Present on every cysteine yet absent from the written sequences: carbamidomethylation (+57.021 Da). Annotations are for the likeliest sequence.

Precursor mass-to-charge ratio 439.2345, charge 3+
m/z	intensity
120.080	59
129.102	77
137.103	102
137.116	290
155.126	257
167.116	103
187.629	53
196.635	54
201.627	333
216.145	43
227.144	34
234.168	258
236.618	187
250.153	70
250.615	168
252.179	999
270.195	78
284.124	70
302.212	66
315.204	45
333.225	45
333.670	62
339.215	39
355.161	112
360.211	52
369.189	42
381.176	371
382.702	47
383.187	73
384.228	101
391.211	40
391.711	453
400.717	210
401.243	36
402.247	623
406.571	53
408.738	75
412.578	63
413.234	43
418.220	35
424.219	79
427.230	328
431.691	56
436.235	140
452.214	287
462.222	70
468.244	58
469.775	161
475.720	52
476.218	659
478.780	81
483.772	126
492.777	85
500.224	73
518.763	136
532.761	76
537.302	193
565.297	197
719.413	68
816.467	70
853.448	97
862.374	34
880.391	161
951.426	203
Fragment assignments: y2 252.179 | b8++ 476.218 | b3-H3PO4 402.247 | b7-H3PO4++ 391.711 | int PPAD 381.176 | b3-H3PO4++ 201.627 | b8-H3PO4++ 427.230 | y1-H2O 137.116 | int PPADA 452.214 | y2-H2O 234.168 | y1 155.126 | b8 951.426 | int PPADAI 565.297 | b3++ 250.615 | b7 880.391 | b9-H3PO4++ 483.772 | int PADA 355.161 | b2++ 167.116 | b8-H3PO4 853.448 | b9++ 532.761 | y8++ 408.738 | b3 500.224 | b6++ 383.187 | y8 816.467 | int PAD 284.124 | b4-H3PO4++ 250.153 | y7 719.413 | int PADAI 468.244 | b7-H2O++ 431.691 | precursor-H3PO4+++ 406.571 | y7++ 360.211 | b2 333.225 | b7-H2O 862.374
Interpretation: R(+10)R(+10)S(ph)PPADAIPK(+8) (confidence 99%)
Elemental formula: C34[13C]18H91N8[15N]10O18P | Calculated monoisotopic mass: 1314.6804 Da | Error: +1.0 ppm | Share of listed intensity explained: 73% | Species: Homo sapiens | Neutral mass: 1314.682 Da | Residues whose order the peaks leave open: P5-A6

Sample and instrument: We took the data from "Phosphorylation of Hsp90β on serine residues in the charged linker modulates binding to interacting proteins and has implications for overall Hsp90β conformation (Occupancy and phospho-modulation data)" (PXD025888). Origin (species): Homo sapiens. Run on Orbitrap Fusion.